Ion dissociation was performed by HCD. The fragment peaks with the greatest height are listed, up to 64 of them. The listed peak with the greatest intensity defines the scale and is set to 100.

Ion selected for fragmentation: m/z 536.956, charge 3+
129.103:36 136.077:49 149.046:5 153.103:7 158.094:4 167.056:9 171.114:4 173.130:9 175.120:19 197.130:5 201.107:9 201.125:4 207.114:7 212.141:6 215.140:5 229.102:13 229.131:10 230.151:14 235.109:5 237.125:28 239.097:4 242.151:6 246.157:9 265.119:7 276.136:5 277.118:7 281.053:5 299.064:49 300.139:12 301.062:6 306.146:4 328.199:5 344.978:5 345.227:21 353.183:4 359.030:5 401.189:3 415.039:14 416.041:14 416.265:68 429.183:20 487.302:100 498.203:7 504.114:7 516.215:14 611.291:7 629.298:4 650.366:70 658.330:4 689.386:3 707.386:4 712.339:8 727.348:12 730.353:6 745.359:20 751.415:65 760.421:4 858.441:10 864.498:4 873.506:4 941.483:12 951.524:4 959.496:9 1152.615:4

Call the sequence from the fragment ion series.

Precursor (3+) at m/z 536.956: neutral mass 1607.846 Da.

Beginning at water plus a proton (19.018), read the y ions from the C-terminus:
y1 175.120: +156.102 = R
y2 246.157: +71.037 = A
y3 345.227: +99.070 = V
y4 416.265: +71.038 = A
y5 487.302: +71.037 = A
y6 650.366: +163.064 = Y
y7 751.415: +101.049 = T
y8 864.498: +113.083 = L/I
y9 951.524: +87.026 = S
Mass difference, last y ion to MH+: 657.33 = an unread stretch

We read the b series from the N-terminus, starting from a proton (1.007):
b2 230.151: +229.144 = perhaps K + T (order unknown)
b? 658.330: +428.179 = an unread stretch
b? 745.359: +87.029 = S
b? 858.441: +113.082 = L/I
b? 959.496: +101.055 = T

These steps get as far as [229.144 Da][428.179 Da]SLTYAAVAR, leaving the gaps open. Read L as L or I.

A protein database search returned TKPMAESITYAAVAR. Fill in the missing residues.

229.144 Da is TK, whose residues add up to 229.143.
428.179 Da is PMAE, whose residues add up to 428.173.
Peptide mass: 1607.834 Da (calculated).

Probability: 98%
Peak labels: y5 = 487.302, y6 = 650.366, y4 = 416.265, y7 = 751.415, immonium Y = 136.077, int. TY-CO = 237.125, y3 = 345.227, b7 = 745.359, int. PMAE = 429.183, y1 = 175.120, b2 = 230.151, int. PMAES = 516.215, int. PM = 229.102, b7-H2O = 727.348, b9-H2O = 941.483, int. PMA = 300.139, b8 = 858.441, y2-NH3 = 229.131, int. PM-CO = 201.107, int. SI-CO = 173.130, y2 = 246.157, b9 = 959.496, int. YA-CO = 207.114, int. TY = 265.119, b2-H2O = 212.141, int. AAV = 242.151, int. YA = 235.109, int. IT-H2O = 197.130, y3-NH3 = 328.199, int. IT = 215.140, y1-NH3 = 158.094, int. YAA = 306.146, b6 = 658.330, y9 = 951.524, int. PMAESI = 629.298, int. SI = 201.125, y8 = 864.498, int. AV = 171.114